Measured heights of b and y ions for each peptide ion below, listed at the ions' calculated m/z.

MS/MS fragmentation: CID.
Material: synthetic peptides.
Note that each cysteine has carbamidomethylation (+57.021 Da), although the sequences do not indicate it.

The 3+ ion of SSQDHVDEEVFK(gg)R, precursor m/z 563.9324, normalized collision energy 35
175.119, 27 = y1;
282.666, 30 = y3(2+);
303.130, 5 = b3;
332.200, 41 = y4(2+);
385.159, 8 = b7(2+);
396.722, 6 = y5(2+);
417.257, 74 = y2;
418.157, 16 = b4;
449.680, 9 = b8(2+);
461.243, 10 = y6(2+);
514.202, 100 = b9(2+);
518.757, 8 = y7(2+);
555.216, 36 = b5;
564.325, 2 = y3;
636.820, 8 = y9(2+);
637.270, 16 = b11(2+);
654.284, 11 = b6;
663.394, 72 = y4;
694.334, 27 = y10(2+);
758.363, 69 = y11(2+);
769.311, 34 = b7;
792.436, 14 = y5;
801.879, 5 = y12(2+);
898.354, 18 = b8;
921.479, 4 = y6;
1027.396, 74 = b9;
1036.506, 2 = y7;
1126.465, 19 = b10;
1273.533, 2 = b11

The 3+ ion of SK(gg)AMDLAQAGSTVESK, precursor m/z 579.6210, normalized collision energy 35
201.111, 2 = b3(2+);
234.145, 5 = y2;
330.177, 4 = b2;
354.182, 1 = y7(2+);
363.187, 7 = y3;
380.687, 8 = b6(2+);
389.701, 5 = y8(2+);
401.214, 4 = b3;
416.205, 23 = b7(2+);
453.730, 24 = y9(2+);
462.256, 11 = y4;
480.234, 57 = b8(2+);
489.249, 5 = y10(2+);
515.753, 100 = b9(2+);
532.255, 5 = b4;
544.264, 21 = b10(2+);
545.791, 5 = y11(2+);
563.304, 11 = y5;
587.780, 1 = b11(2+);
603.304, 3 = y12(2+);
638.304, 6 = b12(2+);
647.282, 5 = b5;
650.336, 14 = y6;
668.824, 1 = y13(2+);
687.838, 4 = b13(2+);
704.343, 5 = y14(2+);
707.357, 72 = y7;
752.359, 14 = b14(2+);
760.366, 23 = b6;
778.394, 38 = y8;
795.875, 5 = b15(2+);
831.403, 20 = b7;
906.453, 9 = y9;
959.461, 5 = b8

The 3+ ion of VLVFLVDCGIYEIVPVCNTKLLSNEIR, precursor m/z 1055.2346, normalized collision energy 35
312.228, 1 = b3;
459.297, 4 = b4;
572.381, 10 = b5;
618.321, 4 = y5;
671.449, 7 = b6;
674.356, 8 = y11(2+);
723.890, 1 = y12(2+);
731.405, 3 = y6;
772.417, 100 = y13(2+);
786.476, 3 = b7;
821.951, 29 = y14(2+);
844.489, 4 = y7;
878.493, 11 = y15(2+);
943.014, 16 = y16(2+);
946.507, 5 = b8;
972.584, 1 = y8;
1003.528, 3 = b9;
1024.546, 48 = y17(2+);
1081.088, 7 = y18(2+);
1109.599, 37 = y19(2+);
1116.612, 7 = b10;
1189.614, 35 = y20(2+);
1247.127, 99 = y21(2+);
1273.692, 1 = b22(2+);
1279.676, 3 = b11;
1296.662, 80 = y22(2+);
1353.204, 31 = y23(2+);
1408.718, 4 = b12;
1426.738, 29 = y24(2+);
1476.272, 9 = y25(2+);
1495.292, 2 = b26(2+);
1521.802, 6 = b13;
1543.826, 6 = y13;
1620.871, 9 = b14

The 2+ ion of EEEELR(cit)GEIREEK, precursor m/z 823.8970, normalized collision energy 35
259.092, 4 = b2;
276.155, 4 = y2;
388.135, 2 = b3;
405.198, 2 = y3;
509.270, 2 = y8(2+);
517.178, 5 = b4;
543.751, 3 = b9(2+);
561.299, 8 = y4;
565.812, 5 = y9(2+);
621.802, 2 = b10(2+);
630.262, 26 = b5;
674.383, 15 = y5;
686.323, 6 = b11(2+);
694.854, 10 = y11(2+);
750.844, 6 = b12(2+);
759.376, 11 = y12(2+);
787.347, 12 = b6;
844.368, 2 = b7;
860.447, 100 = y7;
973.411, 1 = b8;
1017.532, 7 = y8;
1086.495, 2 = b9;
1130.616, 2 = y9;
1242.596, 7 = b10;
1259.659, 2 = y10;
1371.639, 14 = b11;
1500.681, 3 = b12

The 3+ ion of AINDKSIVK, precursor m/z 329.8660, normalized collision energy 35
147.113, 1 = y1;
185.128, 27 = b2;
223.652, 1 = y4(2+);
246.181, 2 = y2;
345.213, 2 = y6(2+);
359.265, 1 = y3;
371.708, 8 = b7(2+);
402.235, 100 = y7(2+);
446.297, 2 = y4;
458.777, 17 = y8(2+)

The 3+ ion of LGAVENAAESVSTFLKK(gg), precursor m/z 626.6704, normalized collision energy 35
242.150, 12 = b3;
261.156, 13 = y1;
325.205, 4 = y4(2+);
341.218, 12 = b4;
375.729, 3 = y5(2+);
389.251, 29 = y2;
419.245, 10 = y6(2+);
468.779, 3 = y7(2+);
470.261, 13 = b5;
502.335, 48 = y3;
512.295, 71 = y8(2+);
576.817, 9 = y9(2+);
584.304, 7 = b6;
612.335, 12 = y10(2+);
647.854, 7 = y11(2+);
649.403, 38 = y4;
655.341, 4 = b7;
704.875, 24 = y12(2+);
726.378, 10 = b8;
750.451, 34 = y5;
769.396, 72 = y13(2+);
818.931, 35 = y14(2+);
837.483, 87 = y6;
854.449, 56 = y15(2+);
855.421, 34 = b9;
882.960, 100 = y16(2+);
936.551, 4 = y7;
942.453, 13 = b10;
1023.583, 7 = y8;
1041.521, 6 = b11;
1376.669, 2 = b14;
1489.753, 3 = b15

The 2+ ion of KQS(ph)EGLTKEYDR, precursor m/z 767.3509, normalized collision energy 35
257.161, 7 = b2;
290.146, 2 = y2;
424.159, 2 = b3;
453.209, 17 = y3;
491.254, 2 = y8(2+);
553.202, 3 = b4;
582.252, 15 = y4;
610.223, 1 = b5;
622.782, 1 = b10(2+);
639.274, 6 = y10(2+);
680.295, 1 = b11(2+);
703.303, 8 = y11(2+);
710.347, 100 = y5;
723.307, 8 = b6;
811.394, 12 = y6;
824.355, 2 = b7;
924.479, 4 = y7;
952.450, 5 = b8;
981.500, 22 = y8;
1081.493, 2 = b9;
1110.543, 18 = y9;
1244.556, 4 = b10;
1277.541, 12 = y10;
1359.583, 21 = b11

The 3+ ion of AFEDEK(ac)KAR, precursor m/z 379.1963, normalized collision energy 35
219.113, 13 = b2;
272.682, 3 = y4(2+);
337.203, 2 = y5(2+);
394.717, 8 = y6(2+);
459.238, 100 = y7(2+);
532.772, 17 = y8(2+)

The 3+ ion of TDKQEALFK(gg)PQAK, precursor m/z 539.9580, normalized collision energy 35
217.082, 3 = b2;
218.150, 3 = y2;
337.161, 5 = b6(2+);
343.203, 9 = y5(2+);
345.177, 2 = b3;
346.208, 1 = y3;
393.703, 7 = b7(2+);
416.737, 47 = y6(2+);
443.261, 100 = y4;
467.237, 3 = b8(2+);
473.235, 14 = b4;
508.798, 6 = y8(2+);
573.319, 1 = y9(2+);
588.306, 31 = b9(2+);
602.278, 6 = b5;
637.349, 3 = y10(2+);
673.315, 22 = b6;
685.399, 28 = y5;
701.396, 11 = y11(2+);
736.381, 4 = b12(2+);
758.910, 2 = y12(2+);
786.399, 23 = b7;
832.468, 31 = y6;
933.468, 9 = b8;
945.552, 3 = y7

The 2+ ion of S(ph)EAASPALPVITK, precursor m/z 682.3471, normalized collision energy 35
248.160, 5 = y2;
297.048, 6 = b2;
361.245, 4 = y3;
368.085, 41 = b3;
419.773, 1 = y8(2+);
439.122, 19 = b4;
526.154, 25 = b5;
534.327, 1 = y11(2+);
557.366, 45 = y5;
670.450, 6 = y6;
741.487, 3 = y7;
807.328, 6 = b8;
838.540, 100 = y8;
925.572, 62 = y9;
996.609, 24 = y10;
1003.450, 3 = b10;
1067.646, 4 = y11;
1116.534, 4 = b11

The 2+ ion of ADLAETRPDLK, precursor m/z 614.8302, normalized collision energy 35
187.071, 1 = b2;
260.197, 56 = y2;
300.155, 6 = b3;
365.216, 2 = y6(2+);
371.193, 3 = b4;
429.738, 2 = y7(2+);
465.256, 7 = y8(2+);
472.277, 13 = y4;
500.235, 3 = b5;
521.798, 94 = y9(2+);
579.312, 5 = y10(2+);
601.283, 2 = b6;
628.378, 5 = y5;
729.425, 19 = y6;
757.384, 14 = b7;
858.468, 17 = y7;
929.505, 14 = y8;
969.464, 100 = b9;
1042.589, 1 = y9;
1082.548, 10 = b10

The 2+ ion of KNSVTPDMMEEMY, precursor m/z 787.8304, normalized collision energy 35
243.145, 1 = b2;
313.122, 7 = y2;
314.177, 1 = b6(2+);
330.177, 1 = b3;
371.690, 2 = b7(2+);
429.246, 10 = b4;
442.164, 4 = y3;
502.731, 3 = b9(2+);
530.293, 33 = b5;
567.252, 3 = b10(2+);
571.207, 8 = y4;
627.346, 3 = b6;
631.773, 13 = b11(2+);
697.293, 100 = b12(2+);
702.247, 13 = y5;
742.373, 12 = b7;
833.288, 3 = y6;
873.413, 12 = b8;
948.315, 2 = y7;
1004.454, 12 = b9;
1045.368, 52 = y8;
1133.497, 12 = b10;
1146.415, 28 = y9;
1245.484, 3 = y10;
1262.539, 18 = b11;
1332.516, 2 = y11;
1393.580, 3 = b12;
1446.559, 1 = y12